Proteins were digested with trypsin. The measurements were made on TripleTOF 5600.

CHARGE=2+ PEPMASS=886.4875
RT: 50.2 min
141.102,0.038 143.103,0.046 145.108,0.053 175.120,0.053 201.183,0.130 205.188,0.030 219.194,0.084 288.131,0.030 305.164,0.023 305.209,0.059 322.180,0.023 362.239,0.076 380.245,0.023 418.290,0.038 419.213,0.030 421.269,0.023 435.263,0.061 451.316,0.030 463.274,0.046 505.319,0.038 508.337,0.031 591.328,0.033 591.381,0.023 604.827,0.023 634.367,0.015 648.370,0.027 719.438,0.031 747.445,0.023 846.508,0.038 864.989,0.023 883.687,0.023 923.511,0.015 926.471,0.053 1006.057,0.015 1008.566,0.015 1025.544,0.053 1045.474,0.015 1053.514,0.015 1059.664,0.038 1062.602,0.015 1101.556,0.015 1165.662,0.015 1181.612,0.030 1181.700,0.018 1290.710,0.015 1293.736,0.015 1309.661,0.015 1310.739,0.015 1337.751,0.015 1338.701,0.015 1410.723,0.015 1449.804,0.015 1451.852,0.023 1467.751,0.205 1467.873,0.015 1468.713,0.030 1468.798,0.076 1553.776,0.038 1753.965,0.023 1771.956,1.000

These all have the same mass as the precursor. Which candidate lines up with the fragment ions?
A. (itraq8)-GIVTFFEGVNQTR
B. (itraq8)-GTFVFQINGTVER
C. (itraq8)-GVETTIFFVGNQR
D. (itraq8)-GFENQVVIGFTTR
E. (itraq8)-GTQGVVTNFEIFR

Choice E, (itraq8)-GTQGVVTNFEIFR. How many b and y ions match? 3 for A, 5 for B, 3 for C, 3 for D and 12 for E.

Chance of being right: 0.99
Peak identities: 362.24 [b1]; 435.26 [y3]; 175.12 [y1]; 926.47 [y7]; 1025.54 [y8]; 463.27 [b2]; 846.51 [b6]; 591.33 [y10²⁺]; 719.44 [a5]; 1181.61 [y10]; 648.37 [b4]; 305.16 [y2-NH3]; 747.45 [b5]; 1410.72 [y12]